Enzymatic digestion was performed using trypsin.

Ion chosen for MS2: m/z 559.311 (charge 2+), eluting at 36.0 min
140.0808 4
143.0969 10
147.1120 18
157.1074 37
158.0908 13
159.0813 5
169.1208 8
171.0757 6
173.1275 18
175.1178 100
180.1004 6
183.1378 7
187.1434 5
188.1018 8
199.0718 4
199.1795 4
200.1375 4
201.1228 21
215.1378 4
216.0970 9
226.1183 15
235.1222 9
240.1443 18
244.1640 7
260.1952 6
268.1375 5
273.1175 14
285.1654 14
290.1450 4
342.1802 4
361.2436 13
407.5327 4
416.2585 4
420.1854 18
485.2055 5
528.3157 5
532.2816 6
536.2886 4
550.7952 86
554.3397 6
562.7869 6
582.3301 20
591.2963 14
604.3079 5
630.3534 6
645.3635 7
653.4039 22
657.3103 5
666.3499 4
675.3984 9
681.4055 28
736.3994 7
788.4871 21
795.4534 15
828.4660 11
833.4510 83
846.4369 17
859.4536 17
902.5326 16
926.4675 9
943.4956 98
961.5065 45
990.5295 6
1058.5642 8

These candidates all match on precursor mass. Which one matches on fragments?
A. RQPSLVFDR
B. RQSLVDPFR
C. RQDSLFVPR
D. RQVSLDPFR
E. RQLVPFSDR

Candidate A.

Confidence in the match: very high, 99%
Fragment assignments: 157.1074 y1-H2O+, 158.0908 y1-NH3+, 173.1275 int SL-CO, 175.1178 y1+, 201.1228 int SL, 226.1183 int QP, 268.1375 b2-NH3+, 273.1175 y2-NH3+, 285.1654 b2+, 290.1450 y2+, 420.1854 y3-NH3+, 536.2886 y4+, 550.7952 prec-NH3++, 554.3397 a5+, 582.3301 b5+, 653.4039 a6+, 681.4055 b6+, 736.3994 y6+, 828.4660 b7+, 833.4510 y7+, 926.4675 b8-NH3+, 943.4956 b8+, 961.5065 y8+